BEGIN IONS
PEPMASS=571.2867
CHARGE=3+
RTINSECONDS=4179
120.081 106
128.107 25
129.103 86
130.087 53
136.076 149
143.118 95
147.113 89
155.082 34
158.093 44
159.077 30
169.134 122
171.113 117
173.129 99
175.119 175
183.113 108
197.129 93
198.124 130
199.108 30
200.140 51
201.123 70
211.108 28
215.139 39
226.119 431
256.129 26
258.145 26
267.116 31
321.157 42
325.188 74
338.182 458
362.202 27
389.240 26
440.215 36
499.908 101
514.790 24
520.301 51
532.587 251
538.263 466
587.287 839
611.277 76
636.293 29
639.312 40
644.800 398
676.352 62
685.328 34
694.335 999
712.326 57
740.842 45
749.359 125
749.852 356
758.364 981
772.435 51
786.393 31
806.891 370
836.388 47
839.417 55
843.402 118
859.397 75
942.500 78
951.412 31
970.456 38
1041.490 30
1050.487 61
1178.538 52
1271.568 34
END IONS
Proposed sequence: VPQVDGTRFTGSEYR
Assignment confidence: confident
Chemical formula: C74H114N22O25
Bond coverage: 10 of 14
Protein match: Cytochrome b-c1 complex subunit 1, mitochondrial (ucr-1, P98080)
Position in protein: 250-264
Taxon: Caenorhabditis elegans
Annotated peaks: y1 175.12, y2 338.18, y5 611.28, y6 712.33, y7 859.40, y10++ 587.29, y11++ 644.80, y12++ 694.34, y13++ 758.36, y14++ 806.89, y14+++ 538.26, b2 197.13, b3 325.19, y1-NH3 158.09, y2-NH3 321.16, y11-NH3 1271.57, y11-NH3++ 636.29, y12-H2O++ 685.33, y13-H2O++ 749.36, y13-NH3++ 749.85, a2 169.13, internal GT 159.08, internal PQ-CO 198.12, internal PQ 226.12, internal PQVD 440.22, immonium F 120.08, immonium Y 136.08

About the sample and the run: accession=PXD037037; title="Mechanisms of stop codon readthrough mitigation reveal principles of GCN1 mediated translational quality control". Species listed for the study: Caenorhabditis elegans and Homo sapiens. The proteins underwent trypsin digestion. Acquisition: HCD on Q Exactive HF.